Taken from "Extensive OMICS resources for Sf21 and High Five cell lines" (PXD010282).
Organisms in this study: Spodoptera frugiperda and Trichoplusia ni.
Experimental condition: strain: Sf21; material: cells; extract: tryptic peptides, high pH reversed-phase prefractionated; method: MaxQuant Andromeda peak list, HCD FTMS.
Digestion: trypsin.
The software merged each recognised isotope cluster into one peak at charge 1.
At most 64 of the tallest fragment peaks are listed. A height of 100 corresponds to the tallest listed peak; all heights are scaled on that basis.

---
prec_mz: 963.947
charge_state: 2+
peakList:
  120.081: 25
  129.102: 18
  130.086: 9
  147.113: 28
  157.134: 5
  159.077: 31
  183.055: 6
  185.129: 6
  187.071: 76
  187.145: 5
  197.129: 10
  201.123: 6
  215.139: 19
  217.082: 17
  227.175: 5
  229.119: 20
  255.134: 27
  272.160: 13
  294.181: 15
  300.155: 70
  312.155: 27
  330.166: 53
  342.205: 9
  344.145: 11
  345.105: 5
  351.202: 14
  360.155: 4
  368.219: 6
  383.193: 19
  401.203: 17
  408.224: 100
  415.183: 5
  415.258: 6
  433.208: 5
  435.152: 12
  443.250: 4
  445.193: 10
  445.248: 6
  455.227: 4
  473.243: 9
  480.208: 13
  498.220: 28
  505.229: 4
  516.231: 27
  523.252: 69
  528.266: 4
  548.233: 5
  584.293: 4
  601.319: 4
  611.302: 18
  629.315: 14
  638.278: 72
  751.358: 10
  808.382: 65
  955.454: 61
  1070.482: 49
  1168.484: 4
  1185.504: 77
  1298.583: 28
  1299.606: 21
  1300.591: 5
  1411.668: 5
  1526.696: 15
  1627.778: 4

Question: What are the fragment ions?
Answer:
y1 +K 147.11
y2 +F 294.18
y3 +G 351.20
y4 +G 408.22
y5 +D 523.25
y6 +D 638.28
y7 +I 751.36
y8 +G 808.38
y9 +F 955.45
y10 +D 1070.48
y11 +D 1185.50
y12 +L 1298.58
y13 +L 1411.67
y14 +D 1526.70
b2 +DA 187.07
b3 +L 300.16
b4 +T 401.20
b5 +D 516.23
b6 +L 629.32
y1-H2O 129.10
y1-NH3 130.09
y11-NH3 1168.48
b4-H2O 383.19
b5-H2O 498.22
b6-H2O 611.30
a2 159.08
a3 272.16
a6 601.32
internal-AL-CO 157.13
internal-AL 185.13
internal-LT-CO 187.15
internal-LT-H2O 197.13
internal-DL-CO 201.12
internal-LT 215.14
internal-TD 217.08
internal-LL 227.18
internal-DL 229.12
internal-LTD-H2O 312.16
internal-LTD 330.17
internal-DLL 342.21
internal-LDD 344.15
internal-DDGG 345.11
internal-DFGI 433.21
internal-DDFG 435.15
internal-LTDL 443.25
Imm-F 120.08

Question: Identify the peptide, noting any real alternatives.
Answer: DALTDLLDDFGIDDGGFK (90%)

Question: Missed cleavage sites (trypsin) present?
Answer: No, none.